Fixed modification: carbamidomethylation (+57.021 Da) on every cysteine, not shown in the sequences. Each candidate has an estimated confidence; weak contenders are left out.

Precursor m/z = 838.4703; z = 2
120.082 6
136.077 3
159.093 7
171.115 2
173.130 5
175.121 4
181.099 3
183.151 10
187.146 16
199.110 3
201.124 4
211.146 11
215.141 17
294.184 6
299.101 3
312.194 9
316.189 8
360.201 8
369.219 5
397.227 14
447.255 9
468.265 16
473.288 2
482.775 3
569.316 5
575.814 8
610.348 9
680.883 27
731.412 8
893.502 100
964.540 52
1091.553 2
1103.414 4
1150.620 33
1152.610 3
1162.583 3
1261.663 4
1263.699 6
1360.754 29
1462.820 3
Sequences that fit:
1) TITPLWAPSVHIGQR [secure, 99%]
Modifications: none
Elemental formula: C77H122N22O20
Monoisotopic mass: 1674.9206 Da
Precursor mass error: +3.3 ppm
Explained intensity: 90%
From protein: Astacin-like metalloendopeptidase (ASTL, Q6HA08)
Fragment assignments: y1 +R (175.121) | y3 +GQ (360.201) | y4 +I (473.288) | y5 +H (610.348) | y8 +PSV (893.502) | y8 2+ (447.255) | y9 +A (964.540) | y9 2+ (482.775) | y10 +W (1150.620) | y10 2+ (575.814) | y11 +L (1263.699) | y12 +P (1360.754) | y12 2+ (680.883) | y13 2+ +T (731.412) | b2 +TI (215.141) | b3 +T (316.189) | a2 (187.146) | internal IG (171.115) | internal TP-H2O (181.099) | internal PL-CO (183.151) | internal TP (199.110) | internal PL (211.146) | internal ITP-H2O (294.184) | internal ITP (312.194) | internal PLW (397.227) | internal PLWA (468.265) | imm W (159.093)

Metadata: In terms of species, the sample is from Homo sapiens. Fragmentation method: HCD.